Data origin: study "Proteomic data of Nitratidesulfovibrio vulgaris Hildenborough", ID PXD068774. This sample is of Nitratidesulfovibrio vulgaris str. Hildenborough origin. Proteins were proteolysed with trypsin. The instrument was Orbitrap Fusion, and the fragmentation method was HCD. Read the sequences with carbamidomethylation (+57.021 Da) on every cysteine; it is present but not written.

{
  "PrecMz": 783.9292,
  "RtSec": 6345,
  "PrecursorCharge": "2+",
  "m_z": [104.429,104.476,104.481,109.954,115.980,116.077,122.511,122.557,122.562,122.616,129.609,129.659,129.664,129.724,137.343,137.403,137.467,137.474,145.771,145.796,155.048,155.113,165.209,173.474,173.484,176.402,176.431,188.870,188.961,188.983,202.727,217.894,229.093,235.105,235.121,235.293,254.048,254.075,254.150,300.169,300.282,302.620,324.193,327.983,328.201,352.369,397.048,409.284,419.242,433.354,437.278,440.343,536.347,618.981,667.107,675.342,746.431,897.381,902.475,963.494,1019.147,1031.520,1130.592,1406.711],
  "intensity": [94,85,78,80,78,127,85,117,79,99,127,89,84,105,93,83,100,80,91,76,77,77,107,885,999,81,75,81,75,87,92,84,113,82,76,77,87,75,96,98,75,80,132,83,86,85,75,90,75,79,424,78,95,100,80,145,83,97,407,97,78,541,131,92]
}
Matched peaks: y10+ at 1031.520; b4+ at 437.278; y9+ at 902.475; y6+ at 675.342; b3+ at 324.193; y11+ at 1130.592; b5+ at 536.347; a4+ at 409.284
Best candidate: [Gln->pyro-Glu]-QLVLVEGAVASVQDR
Probability: 0.90
Molecular formula: C68H115N19O23
Theoretical neutral mass: 1565.8413 Da
Precursor mass error: +1.6 ppm
Share of listed intensity explained: 23%
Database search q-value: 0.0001
Protein match: Large ribosomal subunit protein uL4 (rplD, Q72CH9)
Precursor neutral mass: 1565.844 Da
Residues the ladder does not order: Q1-V3, G7-V9, A10-R15